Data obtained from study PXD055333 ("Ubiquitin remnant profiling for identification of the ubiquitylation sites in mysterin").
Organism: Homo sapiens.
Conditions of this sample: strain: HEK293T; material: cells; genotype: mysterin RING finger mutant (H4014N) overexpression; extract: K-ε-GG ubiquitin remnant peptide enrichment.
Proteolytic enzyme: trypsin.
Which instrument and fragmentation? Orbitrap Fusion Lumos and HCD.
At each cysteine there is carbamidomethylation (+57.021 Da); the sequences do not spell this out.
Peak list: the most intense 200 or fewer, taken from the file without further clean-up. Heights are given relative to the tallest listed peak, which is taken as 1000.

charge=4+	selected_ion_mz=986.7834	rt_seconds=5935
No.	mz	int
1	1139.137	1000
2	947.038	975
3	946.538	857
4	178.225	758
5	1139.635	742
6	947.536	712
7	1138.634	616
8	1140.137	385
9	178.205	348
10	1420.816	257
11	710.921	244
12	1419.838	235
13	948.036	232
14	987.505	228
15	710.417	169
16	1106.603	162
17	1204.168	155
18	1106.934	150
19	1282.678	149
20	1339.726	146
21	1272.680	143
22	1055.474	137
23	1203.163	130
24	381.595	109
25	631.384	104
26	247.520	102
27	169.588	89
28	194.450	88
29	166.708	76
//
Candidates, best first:
- EQGSLLGK(gg)LVQNGTEPSSLPFLDPNARPLVPEVSIK (confidence 60%)
Peak identities: 710.417 y13++, 710.921 y13++ isotope, 946.538 y17++, 947.038 y17++ isotope, 947.536 y17++ 2nd isotope, 948.036 y17++ 3rd isotope, 1138.634 y21++, 1139.137 y21++ isotope, 1139.635 y21++ 2nd isotope, 1140.137 y21++ 3rd isotope, 1203.163 y22++, 1419.838 y13